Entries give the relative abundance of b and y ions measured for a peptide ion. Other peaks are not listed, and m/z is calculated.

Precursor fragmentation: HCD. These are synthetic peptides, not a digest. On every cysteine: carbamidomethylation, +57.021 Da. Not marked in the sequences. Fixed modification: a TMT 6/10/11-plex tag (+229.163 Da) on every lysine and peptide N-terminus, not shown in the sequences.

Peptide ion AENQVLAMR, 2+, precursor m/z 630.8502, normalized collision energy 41
175.119 81 y1+
301.207 30 b1+
306.159 8 y2+
377.197 8 y3+
430.250 28 b2+
490.281 12 y4+
544.293 33 b3+
589.349 8 y5+
672.351 100 b4+
717.408 5 y6+
771.420 50 b5+
831.451 18 y7+
884.504 19 b6+
955.541 6 b7+
960.493 11 y8+

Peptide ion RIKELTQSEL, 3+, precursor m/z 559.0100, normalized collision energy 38
132.102 68 y1+
193.639 7 b1++
428.810 11 b3++
493.332 36 b4++
549.874 21 b5++
600.397 32 b6++
664.427 100 b7++
707.943 57 b8++
772.464 75 b9++

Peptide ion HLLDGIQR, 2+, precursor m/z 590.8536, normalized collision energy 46
175.119 100 y1+
303.178 10 y2+
354.716 5 b4++
367.229 75 b1+
383.226 4 b5++
416.262 3 y3+
473.283 98 y4+
480.313 35 b2+
588.310 6 y5+
593.397 9 b3+
701.394 6 y6+
708.424 22 b4+
765.446 18 b5+
814.478 9 y7+

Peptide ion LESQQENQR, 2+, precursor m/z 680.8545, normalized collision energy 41
175.119 100 y1+
303.178 34 y2+
343.254 59 b1+
417.220 34 y3+
472.297 73 b2+
546.263 17 y4+
559.329 51 b3+
687.387 61 b4+
815.446 50 b5+
889.412 57 y7+
944.489 33 b6+
1018.455 40 y8+